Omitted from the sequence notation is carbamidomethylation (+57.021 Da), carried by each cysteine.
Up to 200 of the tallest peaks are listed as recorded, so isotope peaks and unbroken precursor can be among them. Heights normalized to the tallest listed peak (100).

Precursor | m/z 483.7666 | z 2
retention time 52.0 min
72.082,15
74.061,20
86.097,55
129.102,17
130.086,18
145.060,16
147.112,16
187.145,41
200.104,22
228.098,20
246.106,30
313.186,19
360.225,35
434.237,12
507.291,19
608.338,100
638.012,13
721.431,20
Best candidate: SGTLTFNVK
Estimated confidence: 99%
Modified residues: none
Elemental formula: C43H71N11O14
Mass error: +0.5 ppm
Matched intensity: 74%
Cleavages seen: 6 of 8
Precursor neutral mass: 965.519 Da
Order not fixed by the main ion series: S1-G2, N7-V8
Interpreted peaks: Imm-V = 72.082 | Imm-T = 74.061 | Imm-L/I = 86.097 | y1-H2O = 129.102 | y1-NH3 = 130.086 | b2 = 145.060 | y1 = 147.112 | b3-H2O = 228.098 | b3 = 246.106 | y3 = 360.225 | y4 = 507.291 | y5 = 608.338

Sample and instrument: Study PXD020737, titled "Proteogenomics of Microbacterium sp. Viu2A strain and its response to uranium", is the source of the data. Origin (species): Microbacterium sp. Sample details: strain: Viu2A. The digestion used trypsin. The experiment used Q Exactive HF as its mass spectrometer.